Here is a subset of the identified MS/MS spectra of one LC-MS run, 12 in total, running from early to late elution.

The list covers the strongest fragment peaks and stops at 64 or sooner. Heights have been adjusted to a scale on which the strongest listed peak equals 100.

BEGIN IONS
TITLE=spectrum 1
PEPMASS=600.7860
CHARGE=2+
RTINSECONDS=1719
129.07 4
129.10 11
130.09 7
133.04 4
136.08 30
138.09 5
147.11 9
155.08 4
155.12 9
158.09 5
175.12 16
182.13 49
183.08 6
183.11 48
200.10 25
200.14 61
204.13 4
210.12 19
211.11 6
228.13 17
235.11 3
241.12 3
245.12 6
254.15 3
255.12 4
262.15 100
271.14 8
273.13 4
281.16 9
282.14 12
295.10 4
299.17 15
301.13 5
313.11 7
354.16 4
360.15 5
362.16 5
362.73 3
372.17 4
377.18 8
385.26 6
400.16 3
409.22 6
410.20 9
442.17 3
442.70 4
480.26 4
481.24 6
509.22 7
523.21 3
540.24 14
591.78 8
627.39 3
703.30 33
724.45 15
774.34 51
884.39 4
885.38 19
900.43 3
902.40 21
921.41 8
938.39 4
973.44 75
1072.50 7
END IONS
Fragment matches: 136.08 -> immonium Y | 158.09 -> y1-NH3 | 175.12 -> y1 | 200.10 -> internal AQ | 200.14 -> a2 | 210.12 -> b2-H2O | 211.11 -> b2-NH3 | 228.13 -> b2 | 235.11 -> internal AY | 245.12 -> y2-NH3 | 262.15 -> y2 | 271.14 -> internal AQA | 281.16 -> b3-H2O | 282.14 -> b3-NH3 | 299.17 -> b3 | 360.15 -> y3-NH3 | 377.18 -> y3 | 409.22 -> b4-H2O | 410.20 -> b4-NH3 | 442.70 -> y7-H2O 2+ | 480.26 -> b5-H2O | 481.24 -> b5-NH3 | 523.21 -> y4-NH3 | 540.24 -> y4 | 591.78 -> p-H2O 2+ | 703.30 -> y5 | 774.34 -> y6 | 884.39 -> y7-H2O | 885.38 -> y7-NH3 | 902.40 -> y7 | 921.41 -> b8-H2O | 973.44 -> y8 | 1072.50 -> y9
Best match: QVAQAYYDSR
Probability: 99%
Alternatives: none

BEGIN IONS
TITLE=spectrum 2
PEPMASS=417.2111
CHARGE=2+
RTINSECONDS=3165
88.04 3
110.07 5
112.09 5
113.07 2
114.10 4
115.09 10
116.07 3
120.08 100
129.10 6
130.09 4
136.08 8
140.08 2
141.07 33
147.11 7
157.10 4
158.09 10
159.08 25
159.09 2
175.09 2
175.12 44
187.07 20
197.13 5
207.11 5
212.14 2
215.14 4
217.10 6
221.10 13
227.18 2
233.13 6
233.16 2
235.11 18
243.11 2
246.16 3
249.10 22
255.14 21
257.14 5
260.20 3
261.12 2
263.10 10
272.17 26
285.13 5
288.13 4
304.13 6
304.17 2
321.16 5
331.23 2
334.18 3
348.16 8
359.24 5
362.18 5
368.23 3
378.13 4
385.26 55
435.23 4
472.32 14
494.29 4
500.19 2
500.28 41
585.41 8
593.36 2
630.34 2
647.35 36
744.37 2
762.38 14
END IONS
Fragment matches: 88.04 -> immonium D | 112.09 -> immonium R-NH3 | 120.08 -> immonium F | 158.09 -> y1-NH3 | 159.08 -> a2 | 175.12 -> y1 | 187.07 -> b2 | 235.11 -> internal DF-CO | 255.14 -> y2-NH3 | 263.10 -> internal DF | 272.17 -> y2 | 368.23 -> y3-NH3 | 378.13 -> internal DFD | 385.26 -> y3 | 500.28 -> y4 | 647.35 -> y5 | 744.37 -> y6-H2O | 762.38 -> y6
Best match: ADFDLPR
Probability: 99%
Alternatives: none

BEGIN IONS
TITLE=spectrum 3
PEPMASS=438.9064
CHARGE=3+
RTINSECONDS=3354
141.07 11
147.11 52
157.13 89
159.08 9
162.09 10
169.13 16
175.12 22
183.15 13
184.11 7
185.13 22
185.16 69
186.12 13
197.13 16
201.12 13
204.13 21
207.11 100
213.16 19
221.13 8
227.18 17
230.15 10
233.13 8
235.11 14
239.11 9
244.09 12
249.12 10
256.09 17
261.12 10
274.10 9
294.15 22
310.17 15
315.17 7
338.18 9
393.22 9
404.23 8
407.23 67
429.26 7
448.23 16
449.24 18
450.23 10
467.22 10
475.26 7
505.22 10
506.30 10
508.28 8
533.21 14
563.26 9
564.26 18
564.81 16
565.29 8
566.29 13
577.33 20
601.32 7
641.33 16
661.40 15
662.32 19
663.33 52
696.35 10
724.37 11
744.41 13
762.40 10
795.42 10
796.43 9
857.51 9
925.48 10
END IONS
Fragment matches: 147.11 -> y1 | 157.13 -> a2 | 185.13 -> b2 | 256.09 -> internal GTD-H2O | 274.10 -> internal GTD | 310.17 -> y2 | 338.18 -> internal THV | 407.23 -> y3 | 467.22 -> internal DLTH | 506.30 -> y4 | 601.32 -> y11 2+ | 744.41 -> y6
Best match: LAGTDLTHVPYK
Probability: 99%
Alternatives: none

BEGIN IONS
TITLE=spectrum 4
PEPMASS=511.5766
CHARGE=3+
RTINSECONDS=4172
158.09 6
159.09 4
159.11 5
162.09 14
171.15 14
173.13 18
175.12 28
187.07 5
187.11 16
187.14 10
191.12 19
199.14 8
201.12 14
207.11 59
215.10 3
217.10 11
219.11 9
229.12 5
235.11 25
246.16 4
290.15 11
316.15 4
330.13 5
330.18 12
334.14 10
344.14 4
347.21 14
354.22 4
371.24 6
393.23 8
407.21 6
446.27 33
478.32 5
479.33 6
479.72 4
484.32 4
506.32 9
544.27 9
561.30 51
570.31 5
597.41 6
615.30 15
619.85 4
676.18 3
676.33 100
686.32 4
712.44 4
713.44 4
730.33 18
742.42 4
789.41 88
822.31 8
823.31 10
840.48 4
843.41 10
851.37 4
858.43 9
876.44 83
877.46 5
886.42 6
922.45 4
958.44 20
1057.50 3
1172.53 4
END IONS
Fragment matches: 158.09 -> y1-NH3 | 175.12 -> y1 | 290.15 -> b3 | 407.21 -> y3 | 479.72 -> y8 2+ | 544.27 -> y4 | 615.30 -> y5 | 730.33 -> y6 | 843.41 -> y7 | 958.44 -> y8 | 1057.50 -> y9 | 1172.53 -> y10
Best match: AAFADVDLDAHTMR
Probability: 90%
Alternatives: none

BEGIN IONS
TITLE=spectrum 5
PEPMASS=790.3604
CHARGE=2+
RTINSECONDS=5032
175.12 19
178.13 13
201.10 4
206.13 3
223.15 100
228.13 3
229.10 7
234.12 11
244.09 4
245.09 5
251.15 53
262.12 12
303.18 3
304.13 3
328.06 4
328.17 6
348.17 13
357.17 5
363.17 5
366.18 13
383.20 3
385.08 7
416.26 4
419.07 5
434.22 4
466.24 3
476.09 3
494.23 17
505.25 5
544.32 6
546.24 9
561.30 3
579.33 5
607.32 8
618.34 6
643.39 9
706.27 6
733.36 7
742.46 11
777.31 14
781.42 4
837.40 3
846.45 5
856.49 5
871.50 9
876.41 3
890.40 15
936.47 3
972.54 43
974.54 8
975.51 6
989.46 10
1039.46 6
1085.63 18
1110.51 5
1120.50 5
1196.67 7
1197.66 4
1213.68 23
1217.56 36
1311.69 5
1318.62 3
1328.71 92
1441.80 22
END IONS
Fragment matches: 175.12 -> y1 | 234.12 -> a2 | 245.09 -> b2-NH3 | 262.12 -> b2 | 363.17 -> b3 | 546.24 -> y5 | 706.27 -> y6 | 777.31 -> y7 | 890.40 -> y8 | 989.46 -> y9 | 1120.50 -> y10 | 1217.56 -> y11 | 1318.62 -> y12
Best match: NFTPMVIAC(+57.02)PGC(+57.02)GR
Probability: 99%
Alternatives: none

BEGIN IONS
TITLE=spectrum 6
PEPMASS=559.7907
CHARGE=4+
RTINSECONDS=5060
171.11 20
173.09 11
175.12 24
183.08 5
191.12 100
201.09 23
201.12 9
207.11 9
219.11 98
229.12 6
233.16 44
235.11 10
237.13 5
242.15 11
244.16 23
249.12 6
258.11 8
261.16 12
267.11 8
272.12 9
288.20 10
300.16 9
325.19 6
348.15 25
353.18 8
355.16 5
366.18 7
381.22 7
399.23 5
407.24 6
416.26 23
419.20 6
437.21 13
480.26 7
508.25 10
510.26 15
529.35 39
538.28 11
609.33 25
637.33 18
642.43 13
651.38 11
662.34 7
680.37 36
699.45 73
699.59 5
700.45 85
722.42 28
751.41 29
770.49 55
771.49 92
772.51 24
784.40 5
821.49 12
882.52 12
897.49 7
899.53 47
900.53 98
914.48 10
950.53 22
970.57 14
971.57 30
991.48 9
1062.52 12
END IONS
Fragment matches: 191.12 -> y3 2+ | 233.16 -> a2 | 242.15 -> internal AAV | 244.16 -> y2 | 258.11 -> internal AGE | 261.16 -> b2 | 300.16 -> internal EGI | 325.19 -> internal VPAG | 355.16 -> internal PAGE | 366.18 -> internal VEH | 381.22 -> y3 | 407.24 -> internal GIHV | 437.21 -> internal EGIH | 480.26 -> y14 3+ | 510.26 -> y4 | 609.33 -> y5 | 680.37 -> y6 | 751.41 -> y7 | 897.49 -> b8 | 914.48 -> y8
Best match: LFTEGIHVPAGEAYAAVEHPK
Probability: 99%
Alternatives: none
Apparently also in the isolation window: FAEAGLIQIR [z=2] - 175.12 -> y1 | 219.11 -> b2 | 288.20 -> y2 | 348.15 -> b3 | 416.26 -> y3 | 529.35 -> y4 | 642.43 -> y5 | 699.45 -> y6 | 770.49 -> y7 | 899.53 -> y8 | 970.57 -> y9

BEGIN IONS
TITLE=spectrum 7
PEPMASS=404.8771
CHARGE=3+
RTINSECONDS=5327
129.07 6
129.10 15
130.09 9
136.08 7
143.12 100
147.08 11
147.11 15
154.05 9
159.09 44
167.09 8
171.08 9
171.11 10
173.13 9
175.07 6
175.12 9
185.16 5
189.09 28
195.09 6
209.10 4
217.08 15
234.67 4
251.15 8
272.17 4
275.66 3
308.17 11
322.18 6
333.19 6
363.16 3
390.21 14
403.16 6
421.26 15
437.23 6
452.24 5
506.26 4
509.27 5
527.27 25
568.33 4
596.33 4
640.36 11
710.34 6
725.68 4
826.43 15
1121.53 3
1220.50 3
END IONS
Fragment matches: 129.10 -> y1-H2O | 130.09 -> y1-NH3 | 143.12 -> a2 | 147.11 -> y1 | 159.09 -> immonium W | 167.09 -> internal HG-CO | 171.11 -> b2 | 189.09 -> internal SE-CO | 195.09 -> internal HG | 217.08 -> internal SE | 251.15 -> internal IH | 308.17 -> internal IHG | 333.19 -> y2 | 390.21 -> y3 | 403.16 -> internal SEW | 437.23 -> internal WIH | 509.27 -> y4-H2O | 527.27 -> y4 | 640.36 -> y5 | 826.43 -> y6
Best match: GISEWIHGWK
Probability: 99%
Alternatives: none

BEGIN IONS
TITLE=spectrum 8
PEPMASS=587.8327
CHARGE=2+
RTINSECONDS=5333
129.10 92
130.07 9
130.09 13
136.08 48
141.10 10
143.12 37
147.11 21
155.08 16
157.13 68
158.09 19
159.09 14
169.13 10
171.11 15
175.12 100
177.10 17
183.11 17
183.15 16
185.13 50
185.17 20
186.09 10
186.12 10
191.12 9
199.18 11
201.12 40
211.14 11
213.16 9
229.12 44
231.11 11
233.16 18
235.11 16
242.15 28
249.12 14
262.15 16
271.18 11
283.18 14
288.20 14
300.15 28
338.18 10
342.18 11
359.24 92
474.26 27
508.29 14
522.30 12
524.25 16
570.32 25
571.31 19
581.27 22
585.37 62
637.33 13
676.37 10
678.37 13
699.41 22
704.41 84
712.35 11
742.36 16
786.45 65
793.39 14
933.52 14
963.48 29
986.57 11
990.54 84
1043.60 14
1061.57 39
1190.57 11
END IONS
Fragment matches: 157.13 -> a2 | 158.09 -> y1-NH3 | 175.12 -> y1 | 185.13 -> b2 | 242.15 -> b3 | 262.15 -> y2 | 585.37 -> y5 | 699.41 -> y6 | 786.45 -> y7 | 933.52 -> y8 | 990.54 -> y9 | 1061.57 -> y10
Best match: LAGFSNPLISR
Probability: 99%
Alternatives: none
Apparently also in the isolation window: LDFIDDGPGKPVGIYR [z=3] - 229.12 -> b2 | 338.18 -> y2 | 508.29 -> y4 | 704.41 -> y6 | 986.57 -> y9 | 1043.60 -> y10

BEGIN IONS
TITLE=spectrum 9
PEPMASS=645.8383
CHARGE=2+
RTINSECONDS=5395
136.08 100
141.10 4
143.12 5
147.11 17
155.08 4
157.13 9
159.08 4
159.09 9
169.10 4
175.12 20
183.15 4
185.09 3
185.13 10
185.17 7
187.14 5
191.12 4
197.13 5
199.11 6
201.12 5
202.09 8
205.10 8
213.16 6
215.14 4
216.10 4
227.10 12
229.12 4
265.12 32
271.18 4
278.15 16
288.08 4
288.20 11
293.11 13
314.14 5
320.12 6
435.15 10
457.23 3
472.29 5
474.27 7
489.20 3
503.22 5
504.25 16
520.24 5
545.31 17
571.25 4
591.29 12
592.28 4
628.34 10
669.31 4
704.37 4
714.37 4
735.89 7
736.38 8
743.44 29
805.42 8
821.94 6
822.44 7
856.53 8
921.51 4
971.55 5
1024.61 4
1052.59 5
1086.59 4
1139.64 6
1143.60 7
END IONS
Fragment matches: 175.12 -> y1 | 205.10 -> b2 | 271.18 -> y2-NH3 | 288.08 -> internal GDD | 288.20 -> y2 | 320.12 -> b3 | 435.15 -> b4 | 457.23 -> y4-NH3 | 474.27 -> y4 | 545.31 -> y5 | 743.44 -> y7 | 856.53 -> y8 | 971.55 -> y9 | 1086.59 -> y10 | 1143.60 -> y11
Best match: FGDDLVVAGELR
Probability: 99%
Alternatives: none

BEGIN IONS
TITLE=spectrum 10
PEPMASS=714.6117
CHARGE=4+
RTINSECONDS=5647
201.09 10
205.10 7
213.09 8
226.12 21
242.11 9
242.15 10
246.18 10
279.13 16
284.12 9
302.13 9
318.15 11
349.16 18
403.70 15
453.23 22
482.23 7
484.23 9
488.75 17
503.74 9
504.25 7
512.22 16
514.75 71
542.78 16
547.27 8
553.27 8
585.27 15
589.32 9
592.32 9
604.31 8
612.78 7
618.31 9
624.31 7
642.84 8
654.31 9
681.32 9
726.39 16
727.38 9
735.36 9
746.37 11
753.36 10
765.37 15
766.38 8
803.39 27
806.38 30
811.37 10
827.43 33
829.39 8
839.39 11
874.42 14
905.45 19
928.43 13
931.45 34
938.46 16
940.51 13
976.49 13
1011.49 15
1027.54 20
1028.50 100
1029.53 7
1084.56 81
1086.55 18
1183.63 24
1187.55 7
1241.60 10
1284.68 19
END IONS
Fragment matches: 246.18 -> y2 | 284.12 -> internal TAE-H2O | 302.13 -> internal TAE | 318.15 -> internal PYG | 349.16 -> internal PNH | 504.25 -> internal PYGVS | 512.22 -> internal YPNH | 542.78 -> y10 2+ | 589.32 -> y5 | 592.32 -> y11 2+ | 642.84 -> y12 2+ | 766.38 -> y22 3+ | 827.43 -> y7 | 938.46 -> b8-H2O | 940.51 -> y8 | 1027.54 -> y9 | 1084.56 -> y10 | 1183.63 -> y11 | 1284.68 -> y12
Best match: AIYPNHPYGVSATAETVGSITHDDLVK
Probability: 90%
Alternatives: none

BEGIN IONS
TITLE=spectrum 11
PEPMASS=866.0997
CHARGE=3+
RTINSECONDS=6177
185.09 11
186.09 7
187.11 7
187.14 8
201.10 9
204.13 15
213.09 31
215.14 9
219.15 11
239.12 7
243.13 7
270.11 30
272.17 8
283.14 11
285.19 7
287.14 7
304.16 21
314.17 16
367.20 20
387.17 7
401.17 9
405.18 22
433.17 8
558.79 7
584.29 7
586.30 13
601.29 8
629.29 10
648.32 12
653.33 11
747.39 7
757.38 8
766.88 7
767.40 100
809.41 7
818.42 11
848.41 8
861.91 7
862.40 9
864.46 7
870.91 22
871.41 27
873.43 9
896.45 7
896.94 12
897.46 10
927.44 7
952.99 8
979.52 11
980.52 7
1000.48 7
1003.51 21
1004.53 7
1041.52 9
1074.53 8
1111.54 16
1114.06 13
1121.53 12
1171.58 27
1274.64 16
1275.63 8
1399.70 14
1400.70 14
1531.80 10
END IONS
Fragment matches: 187.11 -> y2-NH3 | 204.13 -> y2 | 367.20 -> y3 | 558.79 -> y10 2+ | 757.38 -> y15-H2O 2+ | 809.41 -> y7 | 896.45 -> y17 2+ | 952.99 -> y18 2+ | 979.52 -> y9 | 1003.51 -> y19 2+ | 1274.64 -> y12 | 1531.80 -> y15
Best match: SAPDGYTLLM(+15.99)GTVGTHGINQSLYGK
Probability: 90%
Alternatives: none

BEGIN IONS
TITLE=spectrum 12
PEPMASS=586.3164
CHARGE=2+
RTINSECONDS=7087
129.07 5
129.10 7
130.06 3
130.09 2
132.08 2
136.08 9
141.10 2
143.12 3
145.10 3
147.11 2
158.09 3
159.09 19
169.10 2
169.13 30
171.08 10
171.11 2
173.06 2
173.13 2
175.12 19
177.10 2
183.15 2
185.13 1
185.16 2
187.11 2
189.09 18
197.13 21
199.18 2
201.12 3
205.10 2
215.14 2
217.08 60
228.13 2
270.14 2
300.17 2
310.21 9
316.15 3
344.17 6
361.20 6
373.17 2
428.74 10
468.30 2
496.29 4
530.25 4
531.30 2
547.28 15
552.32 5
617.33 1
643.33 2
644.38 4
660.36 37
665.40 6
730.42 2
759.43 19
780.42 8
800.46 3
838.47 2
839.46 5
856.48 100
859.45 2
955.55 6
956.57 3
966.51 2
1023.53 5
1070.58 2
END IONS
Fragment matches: 158.09 -> y1-NH3 | 159.09 -> immonium W | 169.13 -> internal VP-CO | 175.12 -> y1 | 189.09 -> a2 | 197.13 -> internal VP | 217.08 -> b2 | 300.17 -> internal LW | 310.21 -> internal PVL | 316.15 -> b3 | 344.17 -> y2-NH3 | 361.20 -> y2 | 373.17 -> internal WW | 428.74 -> y6 2+ | 496.29 -> internal PVLW | 530.25 -> y3-NH3 | 547.28 -> y3 | 643.33 -> y4-NH3 | 660.36 -> y4 | 759.43 -> y5 | 839.46 -> y6-NH3 | 856.48 -> y6 | 955.55 -> y7 | 1070.58 -> y8
Best match: TDVPVLWWR
Probability: 99%
Alternatives: none

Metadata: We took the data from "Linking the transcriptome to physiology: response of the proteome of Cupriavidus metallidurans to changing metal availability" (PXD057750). The sample under study is from Cupriavidus metallidurans CH34. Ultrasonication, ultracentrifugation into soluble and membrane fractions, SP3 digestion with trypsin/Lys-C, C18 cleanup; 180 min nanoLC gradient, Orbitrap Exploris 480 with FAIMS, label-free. Enzymatic digestion was performed using trypsin. The peptide ions were fragmented by HCD; the mass spectrometer was Orbitrap Exploris 480.